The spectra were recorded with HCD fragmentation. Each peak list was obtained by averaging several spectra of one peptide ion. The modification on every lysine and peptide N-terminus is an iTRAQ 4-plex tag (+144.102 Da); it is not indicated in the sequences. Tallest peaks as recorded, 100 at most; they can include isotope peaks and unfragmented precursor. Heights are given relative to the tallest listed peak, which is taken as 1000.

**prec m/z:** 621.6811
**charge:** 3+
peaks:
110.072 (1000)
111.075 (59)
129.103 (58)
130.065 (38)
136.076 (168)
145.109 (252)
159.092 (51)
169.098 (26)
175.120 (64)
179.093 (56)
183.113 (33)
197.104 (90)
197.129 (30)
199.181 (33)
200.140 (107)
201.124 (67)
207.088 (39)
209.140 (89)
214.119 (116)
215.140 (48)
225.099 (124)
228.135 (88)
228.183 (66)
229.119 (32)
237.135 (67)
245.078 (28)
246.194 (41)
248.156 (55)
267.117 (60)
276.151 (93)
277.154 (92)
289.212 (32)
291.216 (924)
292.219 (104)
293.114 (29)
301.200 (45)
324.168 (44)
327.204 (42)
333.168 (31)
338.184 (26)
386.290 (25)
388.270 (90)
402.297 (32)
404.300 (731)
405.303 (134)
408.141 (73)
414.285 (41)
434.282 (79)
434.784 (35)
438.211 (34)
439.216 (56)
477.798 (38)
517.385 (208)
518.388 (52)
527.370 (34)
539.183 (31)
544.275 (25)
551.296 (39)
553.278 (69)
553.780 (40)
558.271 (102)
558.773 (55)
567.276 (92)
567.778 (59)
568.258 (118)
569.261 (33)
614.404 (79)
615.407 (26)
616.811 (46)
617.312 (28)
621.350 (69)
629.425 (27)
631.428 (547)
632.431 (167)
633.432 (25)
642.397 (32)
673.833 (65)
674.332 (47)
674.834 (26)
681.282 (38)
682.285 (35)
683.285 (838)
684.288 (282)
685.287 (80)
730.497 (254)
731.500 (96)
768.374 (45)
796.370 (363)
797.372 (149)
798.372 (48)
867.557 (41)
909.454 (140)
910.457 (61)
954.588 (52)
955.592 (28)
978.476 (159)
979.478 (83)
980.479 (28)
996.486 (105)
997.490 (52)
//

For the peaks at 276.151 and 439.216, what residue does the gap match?
The observed gap, 163.065, agrees with the residue mass of tyrosine (Y), 163.063.

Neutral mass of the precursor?
1862.021 Da, where the mass equals 3 times (m/z − 1.00728).

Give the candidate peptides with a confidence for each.
- MYEDILSHVNILK [very strong]

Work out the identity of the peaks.
immonium H (110.072) | y1 (291.216) | b4 (683.285) | y2 (404.300) | y4 (631.428) | b5 (796.370) | b4 isotope (684.288) | y5 (730.497) | intact tag (145.109) | y3 (517.385) | immonium Y (136.076) | y4 isotope (632.431) | b7-H2O (978.476) | b5 isotope (797.372) | b6 (909.454) | y2 isotope (405.303) | internal SH (225.099) | b3 (568.258) | internal VN (214.119) | internal NI-CO (200.140) | b7 (996.486) | y1 isotope (292.219) | b8-H2O++ (558.271) | y5 isotope (731.500) | b1 (276.151) | b8++ (567.276) | internal SH-CO (197.104) | internal HV-CO (209.140) | internal NI (228.135) | b7-H2O isotope (979.478) | b4 2nd isotope (685.287) | y4-NH3 (614.404) | y6++ (434.282) | internal YED (408.141) | internal HV (237.135) | internal LS (201.124) | b10++ (673.833) | b6 isotope (910.457) | b8++ isotope (567.778) | immonium H isotope (111.075) | b2 (439.216) | a1 (248.156) | b8-H2O++ isotope (558.773) | b7 isotope (997.490) | y3 isotope (518.388) | y7 (954.588) | b5 2nd isotope (798.372) | b10++ isotope (674.332) | b9++ (616.811) | a5 (768.374) | internal SHV (324.168) | internal VNI (327.204) | y6 (867.557) | internal SH-H2O (207.088) | y7++ (477.798) | y6++ isotope (434.784) | internal SHVN (438.211) | internal LS-H2O (183.113) | b3 isotope (569.261) | internal DI (229.119) | internal YE (293.114) | y7 isotope (955.592) | b7-H2O 2nd isotope (980.479) | b9++ isotope (617.312) | internal ED (245.078) | y4-NH3 isotope (615.407) | b10++ 2nd isotope (674.834) | internal LSH (338.184) | y2-H2O (386.290) | y4 2nd isotope (633.432)

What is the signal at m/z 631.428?
The peak at m/z 631.428 belongs to y4, i.e. the last 4 residues (NILK), charge 1+.